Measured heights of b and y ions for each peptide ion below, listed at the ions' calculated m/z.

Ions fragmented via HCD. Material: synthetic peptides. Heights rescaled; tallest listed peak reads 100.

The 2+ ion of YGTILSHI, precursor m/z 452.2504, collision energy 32
#1 132.10	80 (y1)
#2 221.09	47 (b2)
#3 269.16	100 (y2)
#4 291.68	5 (y5^2+)
#5 322.14	24 (b3)
#6 356.19	83 (y3)
#7 469.28	92 (y4)
#8 582.36	34 (y5)
#9 683.41	26 (y6)
#10 740.43	57 (y7)

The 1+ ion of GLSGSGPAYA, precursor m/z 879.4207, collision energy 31
#1 253.12	56 (y2)
#2 315.17	6 (b4)
#3 324.16	6 (y3)
#4 402.20	7 (b5)
#5 421.21	100 (y4)
#6 459.22	11 (b6)
#7 478.23	47 (y5)
#8 556.27	8 (b7)
#9 565.26	11 (y6)
#10 622.28	13 (y7)
#11 627.31	32 (b8)
#12 709.32	13 (y8)
#13 790.37	22 (b9)

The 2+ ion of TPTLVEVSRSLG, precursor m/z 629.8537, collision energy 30
#1 189.12	3 (y2)
#2 199.11	36 (b2)
#3 300.16	21 (b3)
#4 374.20	3 (y7^2+)
#5 413.24	30 (b4)
#6 432.26	6 (y4)
#7 492.28	6 (b9^2+)
#8 512.31	25 (b5)
#9 519.29	24 (y5)
#10 535.80	13 (b10^2+)
#11 579.33	28 (y11^2+)
#12 592.34	5 (b11^2+)
#13 618.36	35 (y6)
#14 641.35	7 (b6)
#15 747.40	92 (y7)
#16 846.47	100 (y8)
#17 959.55	34 (y9)
#18 1060.60	37 (y10)

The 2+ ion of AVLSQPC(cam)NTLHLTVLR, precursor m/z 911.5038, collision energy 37
#1 171.11	45 (b2)
#2 175.12	16 (y1)
#3 284.20	18 (b3)
#4 288.20	6 (y2)
#5 371.23	9 (b4)
#6 387.27	8 (y3)
#7 488.32	16 (y4)
#8 601.40	14 (y5)
#9 613.84	6 (y10^2+)
#10 662.36	17 (y11^2+)
#11 718.37	3 (b13^2+)
#12 738.46	27 (y6)
#13 851.55	12 (y7)
#14 952.59	10 (y8)
#15 1066.64	13 (y9)
#16 1226.67	12 (y10)
#17 1323.72	100 (y11)
#18 1435.74	3 (b13)
#19 1451.78	4 (y12)
#20 1538.81	11 (y13)
#21 1651.89	2 (y14)

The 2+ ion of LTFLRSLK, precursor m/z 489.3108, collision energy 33
#1 147.11	25 (y1)
#2 215.14	30 (b2)
#3 260.20	3 (y2)
#4 347.23	4 (y3)
#5 362.21	1 (b3)
#6 382.24	31 (y6^2+)
#7 432.77	49 (y7^2+)
#8 503.33	12 (y4)
#9 616.41	32 (y5)
#10 631.39	4 (b5)
#11 718.42	12 (b6)
#12 763.48	100 (y6)
#13 831.51	12 (b7)
#14 864.53	60 (y7)

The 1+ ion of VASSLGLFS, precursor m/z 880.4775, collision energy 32
#1 171.11	71 (b2)
#2 253.12	81 (y2)
#3 258.14	100 (b3)
#4 345.18	87 (b4)
#5 366.20	3 (y3)
#6 423.22	23 (y4)
#7 458.26	71 (b5)
#8 515.28	55 (b6)
#9 536.31	13 (y5)
#10 623.34	6 (y6)
#11 628.37	36 (b7)
#12 710.37	7 (y7)
#13 775.43	7 (b8)

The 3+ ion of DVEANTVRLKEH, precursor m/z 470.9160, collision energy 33
#1 156.08	100 (y1)
#2 215.10	34 (b2)
#3 285.12	15 (y2)
#4 344.15	4 (b3)
#5 391.24	2 (y6^2+)
#6 413.21	3 (y3)
#7 441.76	6 (y7^2+)
#8 498.78	16 (y8^2+)
#9 526.30	4 (y4)
#10 534.30	44 (y9^2+)
#11 598.82	92 (y10^2+)
#12 682.40	3 (y5)
#13 781.47	3 (y6)
#14 882.52	3 (y7)
#15 996.56	3 (y8)

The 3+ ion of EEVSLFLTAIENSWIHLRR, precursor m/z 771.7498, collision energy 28
#1 175.12	2 (y1)
#2 259.09	25 (b2)
#3 358.16	5 (b3)
#4 445.19	2 (b4)
#5 541.30	3 (y8^2+)
#6 558.28	2 (b5)
#7 605.83	3 (y9^2+)
#8 662.37	7 (y10^2+)
#9 697.89	14 (y11^2+)
#10 748.41	42 (y12^2+)
#11 804.95	53 (y13^2+)
#12 878.49	100 (y14^2+)
#13 935.03	26 (y15^2+)
#14 978.54	63 (y16^2+)
#15 1028.08	30 (y17^2+)

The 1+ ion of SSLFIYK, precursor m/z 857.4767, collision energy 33
#1 147.11	19 (y1)
#2 175.07	3 (b2)
#3 288.16	100 (b3)
#4 310.18	69 (y2)
#5 423.26	28 (y3)
#6 435.22	95 (b4)
#7 548.31	17 (b5)
#8 570.33	23 (y4)
#9 683.41	6 (y5)